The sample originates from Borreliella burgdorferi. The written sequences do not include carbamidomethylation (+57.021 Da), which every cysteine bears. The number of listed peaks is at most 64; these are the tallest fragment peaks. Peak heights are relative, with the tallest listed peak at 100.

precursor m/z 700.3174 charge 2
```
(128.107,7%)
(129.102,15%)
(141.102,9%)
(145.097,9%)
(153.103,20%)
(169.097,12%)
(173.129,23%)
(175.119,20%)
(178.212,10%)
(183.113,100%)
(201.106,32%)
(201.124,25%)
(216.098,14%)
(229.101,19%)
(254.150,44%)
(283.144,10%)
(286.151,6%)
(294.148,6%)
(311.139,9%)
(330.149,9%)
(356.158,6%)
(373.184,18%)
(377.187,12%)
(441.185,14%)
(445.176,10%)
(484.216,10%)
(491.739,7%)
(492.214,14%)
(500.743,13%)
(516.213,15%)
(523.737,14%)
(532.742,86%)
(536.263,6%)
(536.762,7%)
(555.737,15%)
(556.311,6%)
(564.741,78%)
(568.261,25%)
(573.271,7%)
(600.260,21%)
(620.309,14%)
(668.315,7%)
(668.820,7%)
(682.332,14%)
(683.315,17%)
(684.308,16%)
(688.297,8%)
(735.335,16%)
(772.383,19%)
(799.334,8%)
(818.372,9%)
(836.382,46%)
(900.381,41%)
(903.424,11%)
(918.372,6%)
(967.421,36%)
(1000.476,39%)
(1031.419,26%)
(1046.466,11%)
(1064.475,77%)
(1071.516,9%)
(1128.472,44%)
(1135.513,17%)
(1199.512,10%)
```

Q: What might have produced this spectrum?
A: VTAPMTDKDM[Oxidation]M[Oxidation]K [99%]

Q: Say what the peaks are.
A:
294.148 → y2+
441.185 → y3+
684.308 → y5+
799.334 → y6+
900.381 → y7+
1031.419 → y8+
516.213 → y8++
1128.472 → y9+
564.741 → y9++
1199.512 → y10+
600.260 → y10++
201.124 → b2+
129.102 → y1-H2O+
377.187 → y3-CH4SO+
492.214 → y4-CH4SO+
620.309 → y5-CH4SO+
735.335 → y6-CH4SO+
836.382 → y7-CH4SO+
967.421 → y8-CH4SO+
484.216 → y8-CH4SO++
1064.475 → y9-CH4SO+
532.742 → y9-CH4SO++
555.737 → y9-H2O++
1135.513 → y10-CH4SO+
568.261 → y10-CH4SO++
183.113 → b2-H2O+
254.150 → b3-H2O+
173.129 → a2+
668.315 → prec-CH4SO++
330.149 → internal PMT
445.176 → internal PMTD
573.271 → internal PMTDK
688.297 → internal PMTDKD
668.820 → prec-CH4SO++ M+1

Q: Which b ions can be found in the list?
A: b2.

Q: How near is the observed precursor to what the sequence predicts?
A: Calc. m/z 700.3169, error +0.7 ppm.